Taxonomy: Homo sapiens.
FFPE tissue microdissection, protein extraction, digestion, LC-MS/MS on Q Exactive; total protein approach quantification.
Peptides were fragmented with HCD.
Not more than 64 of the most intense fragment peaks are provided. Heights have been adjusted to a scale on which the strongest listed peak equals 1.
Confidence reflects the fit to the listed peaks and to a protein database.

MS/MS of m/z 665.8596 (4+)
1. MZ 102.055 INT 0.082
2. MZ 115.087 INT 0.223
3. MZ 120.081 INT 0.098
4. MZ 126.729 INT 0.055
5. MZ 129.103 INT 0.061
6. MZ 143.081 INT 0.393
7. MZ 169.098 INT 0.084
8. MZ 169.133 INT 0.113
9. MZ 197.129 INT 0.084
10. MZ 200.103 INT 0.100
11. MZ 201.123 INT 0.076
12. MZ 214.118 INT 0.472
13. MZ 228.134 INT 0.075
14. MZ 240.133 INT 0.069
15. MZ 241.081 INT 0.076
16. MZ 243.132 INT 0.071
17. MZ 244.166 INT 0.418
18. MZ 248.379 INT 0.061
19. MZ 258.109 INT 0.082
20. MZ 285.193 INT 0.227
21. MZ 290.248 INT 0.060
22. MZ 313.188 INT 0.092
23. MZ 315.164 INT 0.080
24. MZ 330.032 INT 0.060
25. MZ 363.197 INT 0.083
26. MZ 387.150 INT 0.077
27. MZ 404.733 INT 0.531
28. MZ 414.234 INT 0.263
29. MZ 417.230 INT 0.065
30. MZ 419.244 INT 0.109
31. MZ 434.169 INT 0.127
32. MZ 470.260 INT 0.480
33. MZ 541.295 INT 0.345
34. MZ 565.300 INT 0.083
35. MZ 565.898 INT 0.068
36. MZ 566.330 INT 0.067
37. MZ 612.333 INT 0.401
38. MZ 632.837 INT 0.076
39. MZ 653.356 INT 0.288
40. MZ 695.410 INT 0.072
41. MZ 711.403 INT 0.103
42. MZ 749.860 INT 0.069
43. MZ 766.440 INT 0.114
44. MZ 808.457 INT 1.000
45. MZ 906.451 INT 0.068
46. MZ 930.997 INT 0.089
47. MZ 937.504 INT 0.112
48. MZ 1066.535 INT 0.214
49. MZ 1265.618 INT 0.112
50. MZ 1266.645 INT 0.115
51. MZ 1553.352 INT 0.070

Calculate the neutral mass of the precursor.
Using (m/z − 1.00728) × 4, the mass is 2659.409 Da.

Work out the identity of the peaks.
244.17 -> y(2)+ +PK | 470.26 -> y(4)+ +PE | 541.30 -> y(5)+ +A | 612.33 -> y(6)+ +A | 711.40 -> y(7)+ +V | 808.46 -> y(8)+ +P | 404.73 -> y(8)++ | 937.50 -> y(9)+ +E | 1066.54 -> y(10)+ +E | 1265.62 -> y(12)+ +AQ | 143.08 -> b(2)+ +AA | 214.12 -> b(3)+ +A | 313.19 -> b(4)+ +V | 414.23 -> b(5)+ +T | 653.36 -> b(8)+ +PAA | 766.44 -> b(9)+ +I | 129.10 -> y(1)-H2O+ | 115.09 -> a(2)+ | 285.19 -> a(4)+ | 169.10 -> internal PA | 169.13 -> internal PV-CO | 197.13 -> internal PV | 200.10 -> internal AQ | 201.12 -> internal VT | 240.13 -> internal PAA | 258.11 -> internal QE | 315.16 -> internal AAAT | 387.15 -> internal QEE | 565.30 -> internal PVAAPE | 102.06 -> imm(E)

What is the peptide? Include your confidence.
1) AAAVTPAAIAAATTTLAQEEPVAAPEPK, near certain, 99%